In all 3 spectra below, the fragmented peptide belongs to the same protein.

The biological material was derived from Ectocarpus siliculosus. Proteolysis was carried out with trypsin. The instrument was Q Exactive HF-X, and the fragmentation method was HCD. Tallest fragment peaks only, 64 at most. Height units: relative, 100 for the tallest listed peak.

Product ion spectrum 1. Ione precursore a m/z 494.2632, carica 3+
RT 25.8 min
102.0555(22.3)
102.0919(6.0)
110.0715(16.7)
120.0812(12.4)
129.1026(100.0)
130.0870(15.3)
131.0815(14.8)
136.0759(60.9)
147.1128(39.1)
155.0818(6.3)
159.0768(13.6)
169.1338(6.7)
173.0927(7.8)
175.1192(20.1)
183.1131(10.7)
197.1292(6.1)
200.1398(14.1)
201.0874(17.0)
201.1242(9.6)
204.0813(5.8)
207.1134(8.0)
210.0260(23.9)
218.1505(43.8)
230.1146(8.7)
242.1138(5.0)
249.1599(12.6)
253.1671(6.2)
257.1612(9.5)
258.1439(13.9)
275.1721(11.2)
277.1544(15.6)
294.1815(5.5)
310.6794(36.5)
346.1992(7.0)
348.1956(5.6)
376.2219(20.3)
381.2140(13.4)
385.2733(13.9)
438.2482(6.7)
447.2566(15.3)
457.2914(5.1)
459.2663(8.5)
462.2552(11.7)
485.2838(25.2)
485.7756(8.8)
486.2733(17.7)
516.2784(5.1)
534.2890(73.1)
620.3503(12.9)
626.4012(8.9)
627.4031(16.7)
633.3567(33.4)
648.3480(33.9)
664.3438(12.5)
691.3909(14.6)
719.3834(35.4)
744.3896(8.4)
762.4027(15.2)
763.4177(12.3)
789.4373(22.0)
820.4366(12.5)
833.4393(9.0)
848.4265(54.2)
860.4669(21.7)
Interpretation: IRQSYAEVSATQK
Confidence: 99%
Competing matches: none
Annotation: 102.0555 = Imm-E, 129.1026 = y1-H2O, 130.0870 = y1-NH3, 131.0815 = int SA-CO, 136.0759 = Imm-Y, 147.1128 = y1, 155.0818 = int AT-H2O, 159.0768 = int SA, 173.0927 = int AT, 201.0874 = int AE, 230.1146 = int TQ, 253.1671 = b2-NH3, 257.1612 = y2-H2O, 258.1439 = y2-NH3, 275.1721 = y2, 376.2219 = y3, 447.2566 = y4, 457.2914 = a4, 485.2838 = b4, 516.2784 = y5-H2O, 534.2890 = y5, 620.3503 = a5, 633.3567 = y6, 648.3480 = b5, 691.3909 = a6, 719.3834 = b6, 744.3896 = y7-H2O, 762.4027 = y7, 820.4366 = a7, 833.4393 = y8, 848.4265 = b7

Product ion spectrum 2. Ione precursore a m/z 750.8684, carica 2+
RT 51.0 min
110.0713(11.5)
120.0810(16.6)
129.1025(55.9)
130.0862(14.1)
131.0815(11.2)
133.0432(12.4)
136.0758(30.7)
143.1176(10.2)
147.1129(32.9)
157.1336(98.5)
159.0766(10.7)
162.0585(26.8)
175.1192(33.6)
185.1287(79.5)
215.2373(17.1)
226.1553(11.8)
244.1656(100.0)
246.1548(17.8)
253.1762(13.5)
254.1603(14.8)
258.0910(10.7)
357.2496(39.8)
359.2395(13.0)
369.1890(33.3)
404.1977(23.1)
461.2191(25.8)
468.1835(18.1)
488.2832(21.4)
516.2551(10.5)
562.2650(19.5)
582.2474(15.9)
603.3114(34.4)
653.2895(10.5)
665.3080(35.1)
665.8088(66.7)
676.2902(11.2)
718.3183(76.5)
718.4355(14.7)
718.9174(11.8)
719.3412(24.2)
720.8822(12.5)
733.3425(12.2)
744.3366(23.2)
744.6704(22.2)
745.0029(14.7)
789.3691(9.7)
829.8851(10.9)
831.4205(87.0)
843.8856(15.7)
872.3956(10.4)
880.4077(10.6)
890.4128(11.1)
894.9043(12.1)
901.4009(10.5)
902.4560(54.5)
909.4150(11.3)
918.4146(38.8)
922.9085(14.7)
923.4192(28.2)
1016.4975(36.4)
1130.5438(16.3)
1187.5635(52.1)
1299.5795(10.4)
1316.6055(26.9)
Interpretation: ALEGNNAIDDELAR
Confidence: 99%
Competing matches: none
Annotation: 157.1336 = a2, 175.1192 = y1, 185.1287 = b2, 246.1548 = y2, 359.2395 = y3, 488.2832 = y4, 582.2474 = b6-NH3, 603.3114 = y5, 653.2895 = b7-NH3, 831.4205 = y7, 880.4077 = b9-H2O, 902.4560 = y8, 1016.4975 = y9, 1130.5438 = y10, 1187.5635 = y11, 1299.5795 = y12-NH3, 1316.6055 = y12

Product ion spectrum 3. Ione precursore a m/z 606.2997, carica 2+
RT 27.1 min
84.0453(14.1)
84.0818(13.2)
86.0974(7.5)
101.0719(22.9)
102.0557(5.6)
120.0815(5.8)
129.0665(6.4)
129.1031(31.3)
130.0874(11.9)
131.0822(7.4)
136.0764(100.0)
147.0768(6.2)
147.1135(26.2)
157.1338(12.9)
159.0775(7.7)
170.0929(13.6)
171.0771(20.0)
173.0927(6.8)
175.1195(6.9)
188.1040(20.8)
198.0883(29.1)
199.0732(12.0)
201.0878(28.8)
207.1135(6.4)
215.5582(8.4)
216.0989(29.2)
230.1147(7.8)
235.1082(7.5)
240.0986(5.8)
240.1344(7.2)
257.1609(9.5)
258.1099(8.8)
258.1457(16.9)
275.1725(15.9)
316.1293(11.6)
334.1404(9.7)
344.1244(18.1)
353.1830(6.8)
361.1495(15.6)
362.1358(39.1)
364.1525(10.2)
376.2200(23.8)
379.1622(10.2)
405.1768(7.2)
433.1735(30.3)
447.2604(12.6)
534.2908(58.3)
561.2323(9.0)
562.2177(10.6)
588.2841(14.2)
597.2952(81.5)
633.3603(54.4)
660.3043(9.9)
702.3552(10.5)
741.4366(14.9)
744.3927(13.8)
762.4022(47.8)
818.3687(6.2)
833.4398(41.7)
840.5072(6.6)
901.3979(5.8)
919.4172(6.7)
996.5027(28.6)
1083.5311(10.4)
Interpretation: QSYAEVSATQK
Confidence: 99%
Competing matches: none
Annotation: 84.0453 = Imm-E-H2O, 84.0818 = Imm-K-NH3, 101.0719 = a1, 102.0557 = Imm-E, 129.1031 = y1-H2O, 130.0874 = y1-NH3, 131.0822 = int SA-CO, 136.0764 = Imm-Y, 147.1135 = y1, 159.0775 = int SA, 173.0927 = int AT, 188.1040 = a2, 198.0883 = b2-H2O, 199.0732 = b2-NH3, 201.0878 = int AE, 207.1135 = int YA-CO, 216.0989 = b2, 230.1147 = int TQ, 235.1082 = int YA, 257.1609 = y2-H2O, 258.1457 = y2-NH3, 275.1725 = y2, 361.1495 = b3-H2O, 362.1358 = b3-NH3, 364.1525 = int YAE, 376.2200 = y3, 379.1622 = b3, 433.1735 = b4-NH3, 447.2604 = y4, 534.2908 = y5, 561.2323 = b5-H2O, 562.2177 = b5-NH3, 597.2952 = parent-H2O(2+), 633.3603 = y6, 660.3043 = b6-H2O, 744.3927 = y7-H2O, 762.4022 = y7, 818.3687 = b8-H2O, 833.4398 = y8, 919.4172 = b9-H2O, 996.5027 = y9, 1083.5311 = y10

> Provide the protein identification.
Probable membrane-associated 30 kDa protein, chloroplast (Esi_0211_0017, D7FR71).

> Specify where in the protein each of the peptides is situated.
IRQSYAEVSATQK (173-185), QSYAEVSATQK (175-185), ALEGNNAIDDELAR (332-345).

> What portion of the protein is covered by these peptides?
27 of 384 residues, which is 7%.